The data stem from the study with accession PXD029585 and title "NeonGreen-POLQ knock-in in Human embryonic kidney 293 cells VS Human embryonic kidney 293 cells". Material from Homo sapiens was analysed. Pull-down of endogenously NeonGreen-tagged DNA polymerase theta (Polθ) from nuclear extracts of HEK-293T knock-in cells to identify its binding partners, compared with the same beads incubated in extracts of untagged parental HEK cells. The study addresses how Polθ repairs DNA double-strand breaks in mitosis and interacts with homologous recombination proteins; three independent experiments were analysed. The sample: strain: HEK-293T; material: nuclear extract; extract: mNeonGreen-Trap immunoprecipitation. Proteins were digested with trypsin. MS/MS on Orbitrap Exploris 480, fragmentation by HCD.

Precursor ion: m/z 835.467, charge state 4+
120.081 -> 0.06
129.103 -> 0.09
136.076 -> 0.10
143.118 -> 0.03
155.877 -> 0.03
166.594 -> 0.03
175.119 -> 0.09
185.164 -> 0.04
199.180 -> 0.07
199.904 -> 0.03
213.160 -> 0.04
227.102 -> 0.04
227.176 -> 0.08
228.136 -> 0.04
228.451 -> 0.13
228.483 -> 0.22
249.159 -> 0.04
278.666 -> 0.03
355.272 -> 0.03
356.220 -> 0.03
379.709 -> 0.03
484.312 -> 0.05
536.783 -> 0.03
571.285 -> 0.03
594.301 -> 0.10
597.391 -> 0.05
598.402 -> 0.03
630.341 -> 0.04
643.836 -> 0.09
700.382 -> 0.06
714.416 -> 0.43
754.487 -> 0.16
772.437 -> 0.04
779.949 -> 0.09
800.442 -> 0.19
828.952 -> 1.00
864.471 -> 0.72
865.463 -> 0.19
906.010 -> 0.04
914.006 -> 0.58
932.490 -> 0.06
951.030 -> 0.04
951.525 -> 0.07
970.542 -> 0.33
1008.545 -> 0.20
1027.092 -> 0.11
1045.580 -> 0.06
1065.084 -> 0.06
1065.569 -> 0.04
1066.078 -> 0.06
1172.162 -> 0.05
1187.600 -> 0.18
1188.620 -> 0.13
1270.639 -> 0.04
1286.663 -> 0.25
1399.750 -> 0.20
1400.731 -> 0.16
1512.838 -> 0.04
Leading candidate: KLLELMENTDVIIVAGGDGTLQEVVTGVLRR, probability 90%
PTMs: none; Share of listed intensity explained: 66%; Taxon: Homo sapiens; Order not shown by the fragments: K1-L3, M6-T9, G17-D18, G19-R30
Matched peaks: 175.119 (y(1)) | 185.164 (int. VI-CO) | 199.180 (int. LL-CO) | 213.160 (int. VI) | 227.176 (int. LL) | 228.136 (int. VAG) | 355.272 (b(3)) | 356.220 (int. LLE) | 484.312 (b(4)) | 536.783 (b(9)^2) | 594.301 (b(10)^2) | 597.391 (b(5)) | 643.836 (b(11)^2) | 700.382 (b(12)^2) | 714.416 (y(13)^2) | 800.442 (y(15)^2) | 828.952 (y(16)^2) | 864.471 (y(17)^2) | 914.006 (y(18)^2) | 970.542 (y(19)^2) | 1027.092 (y(20)^2) | 1187.600 (b(10)) | 1286.663 (b(11)) | 1399.750 (b(12)) | 1512.838 (b(13))